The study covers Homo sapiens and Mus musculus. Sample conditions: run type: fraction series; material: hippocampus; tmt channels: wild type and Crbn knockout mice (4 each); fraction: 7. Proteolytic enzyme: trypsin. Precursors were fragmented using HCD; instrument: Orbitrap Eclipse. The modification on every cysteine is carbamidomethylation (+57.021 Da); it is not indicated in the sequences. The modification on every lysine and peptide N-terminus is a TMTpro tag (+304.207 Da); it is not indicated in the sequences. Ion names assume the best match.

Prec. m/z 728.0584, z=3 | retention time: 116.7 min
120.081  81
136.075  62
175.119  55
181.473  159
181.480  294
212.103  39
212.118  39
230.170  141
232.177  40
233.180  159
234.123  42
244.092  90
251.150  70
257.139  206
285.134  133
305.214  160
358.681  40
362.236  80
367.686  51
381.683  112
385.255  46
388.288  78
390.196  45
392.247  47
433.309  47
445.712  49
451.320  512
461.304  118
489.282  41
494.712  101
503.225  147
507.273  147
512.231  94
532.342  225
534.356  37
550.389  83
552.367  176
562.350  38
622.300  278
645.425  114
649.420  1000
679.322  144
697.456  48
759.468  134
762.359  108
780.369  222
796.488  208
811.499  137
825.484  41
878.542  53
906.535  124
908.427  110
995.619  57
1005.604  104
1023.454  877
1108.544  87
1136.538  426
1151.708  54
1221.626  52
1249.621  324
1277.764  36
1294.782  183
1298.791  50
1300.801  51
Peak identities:
120.081  imm. F
244.092  int(QD)
251.150  int(LH)
257.139  int(HF-28)
285.134  int(HF)
305.214  whole tag
392.247  b1
433.309  y1-18
451.320  y1
507.273  b2
534.356  y2-18
552.367  y2
622.300  b3
649.420  y3
679.322  b4
762.359  b5-18
780.369  b5
796.488  y4
908.427  b6
1023.454  b7
1108.544  a8
1136.538  b8
1221.626  a9
1249.621  b9
Ranking:
1) SDDGTQDLLHFPTK | 99%
Modified residues: only the fixed ones | Elemental formula: C84[13C]14H154N20[15N]4O31 | Calculated monoisotopic mass: 2181.1563 Da | Error: -1.3 ppm | Share of listed intensity explained: 61% | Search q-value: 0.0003 | Order taken from the database: none